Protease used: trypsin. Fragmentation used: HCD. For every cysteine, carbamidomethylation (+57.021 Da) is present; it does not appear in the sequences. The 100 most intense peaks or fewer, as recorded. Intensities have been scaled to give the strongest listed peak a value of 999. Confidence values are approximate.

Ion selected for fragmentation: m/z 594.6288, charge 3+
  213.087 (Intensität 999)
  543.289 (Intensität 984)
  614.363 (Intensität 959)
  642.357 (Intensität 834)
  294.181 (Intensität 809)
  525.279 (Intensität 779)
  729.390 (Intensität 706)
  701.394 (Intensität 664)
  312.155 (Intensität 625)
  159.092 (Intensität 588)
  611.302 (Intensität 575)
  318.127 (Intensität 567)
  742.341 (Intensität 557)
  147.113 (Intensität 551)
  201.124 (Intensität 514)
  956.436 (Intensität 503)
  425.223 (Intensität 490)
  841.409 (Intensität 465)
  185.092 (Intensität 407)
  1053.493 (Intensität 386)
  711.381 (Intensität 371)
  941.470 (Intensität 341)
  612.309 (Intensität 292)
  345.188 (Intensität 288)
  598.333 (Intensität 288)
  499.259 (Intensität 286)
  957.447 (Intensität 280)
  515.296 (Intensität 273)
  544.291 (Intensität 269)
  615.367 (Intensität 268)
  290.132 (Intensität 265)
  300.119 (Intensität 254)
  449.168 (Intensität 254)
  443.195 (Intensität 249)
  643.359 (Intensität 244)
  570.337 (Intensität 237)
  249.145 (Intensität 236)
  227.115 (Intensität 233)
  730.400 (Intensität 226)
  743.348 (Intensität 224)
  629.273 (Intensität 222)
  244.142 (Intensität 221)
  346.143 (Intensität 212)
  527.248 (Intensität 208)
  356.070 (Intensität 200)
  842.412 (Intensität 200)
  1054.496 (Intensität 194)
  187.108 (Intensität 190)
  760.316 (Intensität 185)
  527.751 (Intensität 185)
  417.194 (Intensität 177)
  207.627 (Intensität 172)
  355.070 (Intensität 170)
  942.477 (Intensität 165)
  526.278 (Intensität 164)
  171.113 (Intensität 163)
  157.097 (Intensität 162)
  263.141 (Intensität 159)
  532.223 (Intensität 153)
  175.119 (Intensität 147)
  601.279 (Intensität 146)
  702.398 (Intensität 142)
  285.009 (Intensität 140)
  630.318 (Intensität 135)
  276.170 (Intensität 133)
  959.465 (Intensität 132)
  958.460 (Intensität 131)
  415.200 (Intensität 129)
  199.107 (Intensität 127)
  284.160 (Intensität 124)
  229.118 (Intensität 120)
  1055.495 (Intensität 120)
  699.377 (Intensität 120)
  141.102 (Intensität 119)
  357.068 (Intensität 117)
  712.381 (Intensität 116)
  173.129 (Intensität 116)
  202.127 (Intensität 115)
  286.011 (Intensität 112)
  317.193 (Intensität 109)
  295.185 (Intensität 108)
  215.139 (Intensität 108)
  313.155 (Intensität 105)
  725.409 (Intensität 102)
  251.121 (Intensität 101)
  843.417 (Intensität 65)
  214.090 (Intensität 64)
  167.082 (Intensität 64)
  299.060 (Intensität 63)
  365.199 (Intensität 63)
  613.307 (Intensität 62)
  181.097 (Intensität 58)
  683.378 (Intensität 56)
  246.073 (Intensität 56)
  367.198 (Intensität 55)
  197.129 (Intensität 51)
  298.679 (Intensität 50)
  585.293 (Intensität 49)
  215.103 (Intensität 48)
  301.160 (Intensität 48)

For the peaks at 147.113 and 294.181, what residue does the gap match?
Observed difference: 147.068. Matching residue: phenylalanine (F). Residue mass: 147.068.

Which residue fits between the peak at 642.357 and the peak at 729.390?
The residue mass of serine (S) is 87.032, which matches the gap of 87.033.

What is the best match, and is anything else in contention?
SRTPTVSPDVMWMFK
ID confidence: confident, 99%

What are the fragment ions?
* 147.113 = y1
* 294.181 = y2
* 425.223 = y3
* 611.302 = y4
* 742.341 = y5
* 841.409 = y6
* 956.436 = y7
* 1053.493 = y8
* 527.248 = y8++
* 244.142 = b2
* 345.188 = b3
* 543.289 = b5
* 642.357 = b6
* 729.390 = b7
* 365.199 = b7++
* 941.470 = b9
* 276.170 = y2-H2O
* 227.115 = b2-NH3
* 525.279 = b5-H2O
* 263.141 = b5-H2O++
* 711.381 = b7-H2O
* 317.193 = a3
* 515.296 = a5
* 614.363 = a6
* 701.394 = a7
* 157.097 = internal SP-CO
* 167.082 = internal SP-H2O
* 171.113 = internal TP-CO
* 173.129 = internal TV-CO
* 181.097 = internal TP-H2O
* 185.092 = internal SP
* 187.108 = internal VS
* 199.107 = internal TP
* 201.124 = internal TV
* 213.087 = internal PD
* 215.103 = internal DV
* 284.160 = internal VSP
* 290.132 = internal MW-CO
* 300.119 = internal SPD
* 312.155 = internal PDV
* 318.127 = internal MW
* 346.143 = internal DVM
* 417.194 = internal VMW
* 443.195 = internal PDVM
* 449.168 = internal MWM
* 532.223 = internal DVMW
* 629.273 = internal PDVMW
* 760.316 = internal PDVMWM
* 159.092 = immonium W
* 202.127 = internal TV 13C
* 214.090 = internal PD 13C
* 295.185 = y2 13C
* 313.155 = internal PDV 13C
* 526.278 = b5-H2O 13C
* 527.751 = y8++ 13C
* 544.291 = b5 13C
* 612.309 = y4 13C
* 615.367 = a6 13C
* 643.359 = b6 13C
* 702.398 = a7 13C
* 712.381 = b7-H2O 13C
* 730.400 = b7 13C
* 743.348 = y5 13C
* 842.412 = y6 13C
* 843.417 = y6 13C2
* 942.477 = b9 13C
* 957.447 = y7 13C
* 1054.496 = y8 13C
* 1055.495 = y8 13C2

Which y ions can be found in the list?
y1, y2, y3, y4, y5, y6, y7 and y8.